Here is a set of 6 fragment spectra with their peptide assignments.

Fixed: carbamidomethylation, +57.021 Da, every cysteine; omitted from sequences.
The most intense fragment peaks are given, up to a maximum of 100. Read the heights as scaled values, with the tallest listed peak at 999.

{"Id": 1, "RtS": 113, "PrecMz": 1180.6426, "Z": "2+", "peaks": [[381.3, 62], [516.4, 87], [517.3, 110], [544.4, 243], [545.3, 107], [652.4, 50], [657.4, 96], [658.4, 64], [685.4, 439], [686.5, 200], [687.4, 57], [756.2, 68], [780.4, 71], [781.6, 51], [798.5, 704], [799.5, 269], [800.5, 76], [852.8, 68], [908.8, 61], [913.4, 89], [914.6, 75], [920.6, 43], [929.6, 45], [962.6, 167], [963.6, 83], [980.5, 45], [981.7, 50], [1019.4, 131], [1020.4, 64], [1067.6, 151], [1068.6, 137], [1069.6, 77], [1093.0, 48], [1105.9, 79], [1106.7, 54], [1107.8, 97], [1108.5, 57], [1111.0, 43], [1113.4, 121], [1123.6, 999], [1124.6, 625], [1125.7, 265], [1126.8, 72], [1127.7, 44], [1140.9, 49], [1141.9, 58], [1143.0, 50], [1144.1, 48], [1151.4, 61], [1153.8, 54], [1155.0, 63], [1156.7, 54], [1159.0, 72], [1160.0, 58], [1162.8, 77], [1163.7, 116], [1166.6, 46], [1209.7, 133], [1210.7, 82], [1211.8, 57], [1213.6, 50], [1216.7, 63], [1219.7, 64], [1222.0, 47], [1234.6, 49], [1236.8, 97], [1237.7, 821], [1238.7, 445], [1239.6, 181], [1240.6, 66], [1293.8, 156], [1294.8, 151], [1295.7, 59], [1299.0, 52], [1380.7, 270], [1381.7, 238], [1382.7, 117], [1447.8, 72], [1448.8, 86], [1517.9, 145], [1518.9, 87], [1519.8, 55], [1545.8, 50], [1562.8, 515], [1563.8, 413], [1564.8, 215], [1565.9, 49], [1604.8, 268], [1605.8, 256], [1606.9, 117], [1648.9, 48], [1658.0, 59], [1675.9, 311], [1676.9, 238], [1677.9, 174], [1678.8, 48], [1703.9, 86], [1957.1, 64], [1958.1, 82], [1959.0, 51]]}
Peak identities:
y4	517.3
y6 +PA	685.4
y7 +L	798.5
y8 +D	913.4
y10 +PL	1123.6
y11 +L	1236.8
y12 +G	1293.8
y13 +S	1380.7
y14 +H	1517.9
y15 +S	1604.8
y16 +V	1703.9
y19++ +GYL	1019.4
b4	381.3
b5 +Y	544.4
b6 +L	657.4
b9 +VSH	980.5
b10 +S	1067.6
b12 +GL	1237.7
b14 +PL	1447.8
b15 +D	1562.8
b16 +L	1675.9
b19 +PAL	1957.1
b21++ +QE	1107.8
y7-H2O	780.4
b9-H2O	962.6
b15-NH3	1545.8
b16-H2O	1658.0
a5	516.4
a12	1209.7
b5 isotope	545.3
y6 isotope	686.5
y7 isotope	799.5
b9-H2O isotope	963.6
b12 isotope	1238.7
y12 isotope	1294.8
y13 isotope	1381.7
y14 isotope	1518.9
b15 isotope	1563.8
y15 isotope	1605.8
b16 isotope	1676.9
b19 isotope	1958.1
Proposed peptide: [Gln->pyro-Glu]-QLVGYLVSHSGLPLDLPALQEK
Reliability: 99%
Elemental formula: C109H174N26O32
Precursor mass error: -3.4 ppm

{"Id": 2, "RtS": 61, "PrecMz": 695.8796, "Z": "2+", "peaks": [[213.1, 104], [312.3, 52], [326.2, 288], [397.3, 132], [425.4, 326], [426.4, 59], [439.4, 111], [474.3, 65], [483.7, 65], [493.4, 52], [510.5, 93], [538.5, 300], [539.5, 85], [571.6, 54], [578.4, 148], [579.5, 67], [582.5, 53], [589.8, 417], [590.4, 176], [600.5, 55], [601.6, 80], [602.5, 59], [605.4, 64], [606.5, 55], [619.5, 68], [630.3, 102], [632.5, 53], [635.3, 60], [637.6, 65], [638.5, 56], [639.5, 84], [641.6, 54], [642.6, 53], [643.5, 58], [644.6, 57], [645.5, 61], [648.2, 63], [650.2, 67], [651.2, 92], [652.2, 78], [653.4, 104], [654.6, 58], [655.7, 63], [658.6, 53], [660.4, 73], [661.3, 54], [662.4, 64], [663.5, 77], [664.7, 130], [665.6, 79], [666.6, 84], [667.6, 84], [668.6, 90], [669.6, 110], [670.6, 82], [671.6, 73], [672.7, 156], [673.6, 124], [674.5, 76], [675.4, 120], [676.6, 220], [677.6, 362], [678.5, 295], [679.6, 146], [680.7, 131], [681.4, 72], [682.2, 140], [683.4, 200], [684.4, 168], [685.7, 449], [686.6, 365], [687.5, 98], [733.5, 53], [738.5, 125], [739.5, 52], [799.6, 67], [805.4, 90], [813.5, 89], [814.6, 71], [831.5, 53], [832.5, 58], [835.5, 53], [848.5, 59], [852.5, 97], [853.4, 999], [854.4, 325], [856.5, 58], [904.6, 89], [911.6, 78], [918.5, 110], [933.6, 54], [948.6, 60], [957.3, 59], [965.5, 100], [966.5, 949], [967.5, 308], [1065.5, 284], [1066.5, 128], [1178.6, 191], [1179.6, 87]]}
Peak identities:
y8	852.5
y9 +N	966.5
y10 +V	1065.5
y11 +I	1178.6
y11++	589.8
b2 +VL	213.1
b3 +I	326.2
b4 +V	425.4
a4	397.3
b4 isotope	426.4
y9 isotope	967.5
y10 isotope	1066.5
y11 isotope	1179.6
Proposed peptide: VLIVNADDFGLSK
Reliability: 90%
Elemental formula: C63H103N15O20
Precursor mass error: -4.1 ppm

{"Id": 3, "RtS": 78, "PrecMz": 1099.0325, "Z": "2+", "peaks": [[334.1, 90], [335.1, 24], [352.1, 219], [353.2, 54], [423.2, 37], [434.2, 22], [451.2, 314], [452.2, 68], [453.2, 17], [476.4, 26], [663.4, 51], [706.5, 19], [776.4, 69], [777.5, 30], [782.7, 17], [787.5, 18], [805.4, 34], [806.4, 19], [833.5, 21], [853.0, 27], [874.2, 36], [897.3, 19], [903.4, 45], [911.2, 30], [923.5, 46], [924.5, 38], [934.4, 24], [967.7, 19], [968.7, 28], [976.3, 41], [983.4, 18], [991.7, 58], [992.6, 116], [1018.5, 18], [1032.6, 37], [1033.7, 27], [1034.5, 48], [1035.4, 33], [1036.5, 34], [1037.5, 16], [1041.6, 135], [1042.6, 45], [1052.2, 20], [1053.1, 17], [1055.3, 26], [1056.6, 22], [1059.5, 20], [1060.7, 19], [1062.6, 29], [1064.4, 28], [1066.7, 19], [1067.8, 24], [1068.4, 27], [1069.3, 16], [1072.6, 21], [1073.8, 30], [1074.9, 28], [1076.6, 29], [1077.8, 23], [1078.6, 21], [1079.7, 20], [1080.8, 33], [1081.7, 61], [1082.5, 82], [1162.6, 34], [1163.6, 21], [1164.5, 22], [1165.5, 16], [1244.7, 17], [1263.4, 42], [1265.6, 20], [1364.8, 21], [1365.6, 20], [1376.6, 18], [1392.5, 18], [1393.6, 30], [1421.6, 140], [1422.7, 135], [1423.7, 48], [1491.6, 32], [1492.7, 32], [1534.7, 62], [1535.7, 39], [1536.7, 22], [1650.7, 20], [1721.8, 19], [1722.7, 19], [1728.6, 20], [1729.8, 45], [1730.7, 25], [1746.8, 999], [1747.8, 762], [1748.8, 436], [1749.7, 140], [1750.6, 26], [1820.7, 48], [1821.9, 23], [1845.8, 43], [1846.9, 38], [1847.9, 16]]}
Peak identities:
y4	476.4
y8	934.4
y10 +EV	1162.6
y13 +GSD	1421.6
y14 +I	1534.7
y16 +PD	1746.8
y17 +V	1845.8
y17++	923.5
y19++ +VH	1041.6
b3 +DVH	352.1
b4 +V	451.2
b6 +PD	663.4
b7 +I	776.4
b8 +G	833.5
b11 +SDE	1164.5
b12 +V	1263.4
b14 +EV	1491.6
b16 +TE	1721.8
b17 +V	1820.7
y16-NH3	1729.8
b3-H2O	334.1
a4	423.2
b3 isotope	353.2
b4 isotope	452.2
b7 isotope	777.5
y10 isotope	1163.6
b11 isotope	1165.5
y13 isotope	1422.7
b14 isotope	1492.7
y14 isotope	1535.7
b16 isotope	1722.7
y16-NH3 isotope	1730.7
y16 isotope	1747.8
b17 isotope	1821.9
y17 isotope	1846.9
Proposed peptide: DVHVPDIGSDEVEVTEVMVK
Reliability: 99%
Elemental formula: C94H153N23O35S
Precursor mass error: -5.3 ppm

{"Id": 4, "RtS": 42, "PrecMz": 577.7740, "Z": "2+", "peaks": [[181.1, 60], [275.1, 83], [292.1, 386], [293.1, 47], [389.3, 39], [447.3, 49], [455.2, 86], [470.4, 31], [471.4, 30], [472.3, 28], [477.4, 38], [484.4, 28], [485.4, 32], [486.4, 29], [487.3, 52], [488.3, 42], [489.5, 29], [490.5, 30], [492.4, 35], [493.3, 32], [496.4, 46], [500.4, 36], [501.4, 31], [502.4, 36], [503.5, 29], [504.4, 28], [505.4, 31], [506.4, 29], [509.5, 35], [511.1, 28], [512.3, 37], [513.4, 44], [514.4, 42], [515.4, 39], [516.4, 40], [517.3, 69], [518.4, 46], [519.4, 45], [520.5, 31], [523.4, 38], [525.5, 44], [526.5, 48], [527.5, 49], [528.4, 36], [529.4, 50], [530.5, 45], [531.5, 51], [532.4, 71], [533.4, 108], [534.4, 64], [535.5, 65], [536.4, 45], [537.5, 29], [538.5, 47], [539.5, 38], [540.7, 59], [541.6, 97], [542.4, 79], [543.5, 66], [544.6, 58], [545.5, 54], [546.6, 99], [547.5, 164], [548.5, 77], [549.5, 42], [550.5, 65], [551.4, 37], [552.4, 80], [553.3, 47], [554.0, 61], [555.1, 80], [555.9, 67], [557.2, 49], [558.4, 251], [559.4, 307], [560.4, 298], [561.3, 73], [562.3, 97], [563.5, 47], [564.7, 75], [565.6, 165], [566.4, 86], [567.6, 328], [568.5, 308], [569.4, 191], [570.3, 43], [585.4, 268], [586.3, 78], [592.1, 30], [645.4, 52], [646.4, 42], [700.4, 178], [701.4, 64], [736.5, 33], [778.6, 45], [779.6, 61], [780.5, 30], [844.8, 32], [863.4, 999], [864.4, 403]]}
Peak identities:
y5	585.4
y6 +D	700.4
y7 +Y	863.4
b2 +YQ	292.1
b3 +Y	455.2
b2-NH3	275.1
y5 isotope	586.3
y6 isotope	701.4
y7 isotope	864.4
Proposed peptide: YQYDPELAR
Reliability: 99%
Elemental formula: C52H75N13O17
Precursor mass error: -6.0 ppm

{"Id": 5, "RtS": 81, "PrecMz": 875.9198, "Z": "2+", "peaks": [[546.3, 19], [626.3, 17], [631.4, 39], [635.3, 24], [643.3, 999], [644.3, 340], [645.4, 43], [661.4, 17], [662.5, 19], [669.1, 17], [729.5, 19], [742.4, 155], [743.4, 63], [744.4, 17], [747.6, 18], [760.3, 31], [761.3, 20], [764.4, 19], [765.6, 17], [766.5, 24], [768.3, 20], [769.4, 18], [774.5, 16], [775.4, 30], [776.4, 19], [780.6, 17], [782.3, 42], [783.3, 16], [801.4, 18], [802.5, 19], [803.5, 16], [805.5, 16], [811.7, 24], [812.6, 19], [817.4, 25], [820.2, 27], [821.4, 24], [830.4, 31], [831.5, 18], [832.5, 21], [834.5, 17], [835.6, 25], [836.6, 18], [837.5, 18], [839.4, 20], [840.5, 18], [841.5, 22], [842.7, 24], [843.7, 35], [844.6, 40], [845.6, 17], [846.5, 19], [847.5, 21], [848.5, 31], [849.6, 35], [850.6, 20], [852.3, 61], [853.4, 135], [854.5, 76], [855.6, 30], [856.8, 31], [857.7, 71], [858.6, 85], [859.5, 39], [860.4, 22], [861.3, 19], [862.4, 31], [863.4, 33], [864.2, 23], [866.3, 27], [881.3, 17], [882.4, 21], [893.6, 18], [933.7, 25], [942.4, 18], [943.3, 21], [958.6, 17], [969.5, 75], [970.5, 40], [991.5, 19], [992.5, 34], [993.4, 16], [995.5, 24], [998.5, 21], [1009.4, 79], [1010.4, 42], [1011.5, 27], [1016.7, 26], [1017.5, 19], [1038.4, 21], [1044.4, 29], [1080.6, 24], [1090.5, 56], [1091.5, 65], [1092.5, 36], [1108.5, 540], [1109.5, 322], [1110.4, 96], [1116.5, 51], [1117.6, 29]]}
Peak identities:
y5	643.3
y6 +V	742.4
y8 +VQ	969.5
y9 +M[Oxidation]	1116.5
b5	635.3
b6 +M[Oxidation]	782.3
b8 +VQ	1009.4
b9 +V	1108.5
y7-NH3	853.4
b7-H2O	863.4
b8-NH3	992.5
b9-H2O	1090.5
b9-NH3	1091.5
y5 isotope	644.3
y6 isotope	743.4
b6 isotope	783.3
y7-NH3 isotope	854.5
b7-H2O isotope	864.2
y8 isotope	970.5
b8-NH3 isotope	993.4
b8 isotope	1010.4
b9-NH3 isotope	1092.5
b9 isotope	1109.5
y9 isotope	1117.6
Proposed peptide: GYIDWM[Oxidation]VQVPWNAR
Reliability: 99%
Elemental formula: C81H115N21O21S
Precursor mass error: -2.7 ppm

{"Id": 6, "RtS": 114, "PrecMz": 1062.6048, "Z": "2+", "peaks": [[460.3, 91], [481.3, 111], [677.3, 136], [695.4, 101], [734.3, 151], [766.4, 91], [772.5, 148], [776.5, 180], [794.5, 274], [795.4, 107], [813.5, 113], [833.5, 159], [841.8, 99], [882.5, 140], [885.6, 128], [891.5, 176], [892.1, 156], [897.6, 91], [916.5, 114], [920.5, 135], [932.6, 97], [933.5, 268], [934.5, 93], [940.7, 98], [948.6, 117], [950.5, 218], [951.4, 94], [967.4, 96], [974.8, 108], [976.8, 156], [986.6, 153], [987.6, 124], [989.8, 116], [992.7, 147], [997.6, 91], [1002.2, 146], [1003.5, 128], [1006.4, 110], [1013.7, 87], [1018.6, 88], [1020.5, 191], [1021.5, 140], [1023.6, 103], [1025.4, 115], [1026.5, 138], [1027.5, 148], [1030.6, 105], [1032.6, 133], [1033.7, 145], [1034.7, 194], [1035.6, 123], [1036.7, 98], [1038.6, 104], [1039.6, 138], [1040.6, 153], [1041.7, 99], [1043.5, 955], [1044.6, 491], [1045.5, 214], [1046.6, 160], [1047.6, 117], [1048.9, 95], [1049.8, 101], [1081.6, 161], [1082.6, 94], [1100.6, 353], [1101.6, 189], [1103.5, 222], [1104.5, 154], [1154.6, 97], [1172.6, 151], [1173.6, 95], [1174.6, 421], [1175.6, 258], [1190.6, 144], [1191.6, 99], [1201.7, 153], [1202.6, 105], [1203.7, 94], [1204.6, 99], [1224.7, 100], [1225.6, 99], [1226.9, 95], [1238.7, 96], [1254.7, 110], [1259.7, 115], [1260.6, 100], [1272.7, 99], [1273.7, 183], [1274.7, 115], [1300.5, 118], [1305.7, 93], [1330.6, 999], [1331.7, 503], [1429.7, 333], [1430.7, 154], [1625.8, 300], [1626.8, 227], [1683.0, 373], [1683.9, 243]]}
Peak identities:
y4	460.3
y7 +QAL	772.5
y8 +L	885.6
y9 +T	986.6
y10 +G	1043.5
y11 +M	1174.6
y12 +V	1273.7
y13 +G	1330.6
y14 +V	1429.7
y16 +PV	1625.8
y16++	813.5
y17 +G	1683.0
y18++ +V	891.5
b8	695.4
b9 +V	794.5
b11 +GV	950.5
b12 +M	1081.6
y10-NH3	1026.5
b8-H2O	677.3
a9	766.4
b9 isotope	795.4
b11 isotope	951.4
y10 isotope	1044.6
b12 isotope	1082.6
y11 isotope	1175.6
y12 isotope	1274.7
y13 isotope	1331.7
y14 isotope	1430.7
y16 isotope	1626.8
y17 isotope	1683.9
Proposed peptide: TAGIVGPVVGVMGTLQALEAIK
Reliability: 95%
Elemental formula: C95H166N24O28S
Precursor mass error: -3.5 ppm

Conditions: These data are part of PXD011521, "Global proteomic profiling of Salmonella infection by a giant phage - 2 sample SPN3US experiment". Digestion: trypsin. Data were collected on LTQ Orbitrap Velos. The fragment scans are low resolution (about ±0.5 m/z).